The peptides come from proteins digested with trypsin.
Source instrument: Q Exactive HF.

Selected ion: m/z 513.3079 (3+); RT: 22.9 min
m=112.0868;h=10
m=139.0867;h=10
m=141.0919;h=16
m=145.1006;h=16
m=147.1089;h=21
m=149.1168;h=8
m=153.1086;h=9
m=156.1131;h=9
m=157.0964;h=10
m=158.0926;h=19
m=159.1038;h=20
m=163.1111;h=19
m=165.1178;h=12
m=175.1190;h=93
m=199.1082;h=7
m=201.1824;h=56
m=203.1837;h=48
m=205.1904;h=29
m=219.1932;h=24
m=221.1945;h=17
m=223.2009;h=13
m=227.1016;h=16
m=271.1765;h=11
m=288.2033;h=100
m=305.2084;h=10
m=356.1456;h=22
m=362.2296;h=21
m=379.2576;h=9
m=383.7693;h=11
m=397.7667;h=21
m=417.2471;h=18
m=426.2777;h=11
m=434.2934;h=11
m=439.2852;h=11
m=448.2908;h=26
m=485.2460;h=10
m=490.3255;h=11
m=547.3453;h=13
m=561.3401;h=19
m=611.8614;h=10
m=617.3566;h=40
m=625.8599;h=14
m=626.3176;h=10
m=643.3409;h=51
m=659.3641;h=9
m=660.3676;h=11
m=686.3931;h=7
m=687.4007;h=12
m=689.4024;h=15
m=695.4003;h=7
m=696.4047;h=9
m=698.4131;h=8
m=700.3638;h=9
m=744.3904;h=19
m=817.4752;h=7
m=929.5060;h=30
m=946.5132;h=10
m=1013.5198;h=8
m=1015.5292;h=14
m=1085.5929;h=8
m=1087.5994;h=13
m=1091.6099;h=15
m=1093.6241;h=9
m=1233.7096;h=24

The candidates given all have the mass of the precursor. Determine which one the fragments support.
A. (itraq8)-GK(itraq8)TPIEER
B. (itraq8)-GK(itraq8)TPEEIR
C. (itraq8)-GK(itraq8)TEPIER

Choose B, (itraq8)-GK(itraq8)TPEEIR. Per candidate, the matched b and y ions number 6 for A, 10 for B and 8 for C.

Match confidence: firm, 99%
Assigned peaks: y1 = 175.1190 | y2 = 288.2033 | y3 = 417.2471 | y5 = 643.3409 | y6 = 744.3904 | b1 = 362.2296 | b2^2+ = 397.7667 | b3^2+ = 448.2908 | b5^2+ = 561.3401 | b6^2+ = 625.8599 | y1-17 = 158.0926 | y2-17 = 271.1765 | y5-17 = 626.3176 | b3-18^2+ = 439.2852 | b6-17 = 1233.7096 | b6-17^2+ = 617.3566 | TP internal = 199.1082 | PE internal = 227.1016 | PEE internal = 356.1456 | R-17 immonium = 112.0868